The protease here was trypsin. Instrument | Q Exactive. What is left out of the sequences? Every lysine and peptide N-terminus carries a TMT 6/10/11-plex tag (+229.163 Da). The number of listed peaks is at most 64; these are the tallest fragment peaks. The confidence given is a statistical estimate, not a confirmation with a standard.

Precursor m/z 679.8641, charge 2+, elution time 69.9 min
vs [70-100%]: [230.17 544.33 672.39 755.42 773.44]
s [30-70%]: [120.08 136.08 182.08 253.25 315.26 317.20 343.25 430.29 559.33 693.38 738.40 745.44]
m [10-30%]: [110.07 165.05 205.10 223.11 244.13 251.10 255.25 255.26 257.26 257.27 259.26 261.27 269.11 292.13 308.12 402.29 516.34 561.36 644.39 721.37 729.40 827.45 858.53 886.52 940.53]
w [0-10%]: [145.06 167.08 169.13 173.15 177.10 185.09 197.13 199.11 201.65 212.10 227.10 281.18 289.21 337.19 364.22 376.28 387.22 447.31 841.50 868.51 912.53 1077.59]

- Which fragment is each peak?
  y1 +Y 182.08 | y2 +S 269.11 | b1 +S 317.20 | b2 +L 430.29 | b3 +N 544.33 | b4 +Q 672.39 | b5 +T 773.44 | b6 +I 886.52 | y2-H2O 251.10 | y3-H2O 308.12 | b5-H2O 755.42 | b6-H2O 868.51 | a1 289.21 | a2 402.29 | a3 516.34 | a4 644.39 | a5 745.44 | a6 858.53 | internal GS 145.06 | internal FG-CO 177.10 | internal FG 205.10 | internal FGS 292.13 | imm(F) 120.08 | imm(Y) 136.08 | tag ion 230.17

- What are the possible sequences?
  1) SLNQTIFGSY | near certain

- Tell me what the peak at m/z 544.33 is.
  m/z 544.33 represents b3, namely the first 3 residues (SLN), charge 1+.

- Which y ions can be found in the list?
  y1 and y2.

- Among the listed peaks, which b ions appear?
  b1, b2, b3, b4, b5 and b6.

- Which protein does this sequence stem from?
  Albumin-2 (KIW84_012700, A0A9D5BII4, Pisum sativum), residues 54 to 63.